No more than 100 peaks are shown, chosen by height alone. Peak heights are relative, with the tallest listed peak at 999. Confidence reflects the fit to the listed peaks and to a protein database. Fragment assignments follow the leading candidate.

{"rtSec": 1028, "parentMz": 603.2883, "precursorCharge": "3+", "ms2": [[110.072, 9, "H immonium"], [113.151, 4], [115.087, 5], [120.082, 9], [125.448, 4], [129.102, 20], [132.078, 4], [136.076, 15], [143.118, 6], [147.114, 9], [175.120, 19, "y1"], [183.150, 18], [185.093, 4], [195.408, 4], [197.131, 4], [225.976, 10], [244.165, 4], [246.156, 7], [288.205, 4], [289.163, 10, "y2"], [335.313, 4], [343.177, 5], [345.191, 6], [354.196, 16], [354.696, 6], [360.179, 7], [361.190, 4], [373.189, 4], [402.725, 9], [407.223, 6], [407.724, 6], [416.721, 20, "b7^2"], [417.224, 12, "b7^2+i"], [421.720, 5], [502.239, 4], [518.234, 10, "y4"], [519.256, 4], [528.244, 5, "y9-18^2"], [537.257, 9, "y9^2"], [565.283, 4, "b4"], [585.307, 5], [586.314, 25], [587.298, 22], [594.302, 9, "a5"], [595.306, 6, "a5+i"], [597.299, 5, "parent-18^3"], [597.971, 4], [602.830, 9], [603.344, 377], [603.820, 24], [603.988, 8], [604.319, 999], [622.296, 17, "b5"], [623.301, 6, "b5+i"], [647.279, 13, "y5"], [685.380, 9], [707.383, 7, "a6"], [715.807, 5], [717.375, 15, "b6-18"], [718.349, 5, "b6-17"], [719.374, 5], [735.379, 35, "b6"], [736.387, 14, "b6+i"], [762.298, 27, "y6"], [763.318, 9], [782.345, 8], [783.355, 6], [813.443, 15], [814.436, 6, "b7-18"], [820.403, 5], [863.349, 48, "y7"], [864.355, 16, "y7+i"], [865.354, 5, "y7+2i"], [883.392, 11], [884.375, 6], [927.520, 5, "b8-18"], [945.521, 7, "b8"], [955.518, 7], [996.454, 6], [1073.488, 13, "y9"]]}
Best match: ELQH(cam)GIPITDENDNR
Match confidence: 0.45
Alternatives: (cam)-ELQHGIPITDENDNR - 0.20; E(cam)LQHGIPITDENDNR - 0.05
Same sequence; the site is what is uncertain.
Precursor neutral mass: 1806.843 Da

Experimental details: The sample comes from Scophthalmus maximus. Conditions of this sample: material: liver lipid droplets; time: 48 hours post-injection; treatment: PBS injection (control). Digestion of the proteins employed trypsin. Spectra were recorded on Q Exactive HF using HCD fragmentation.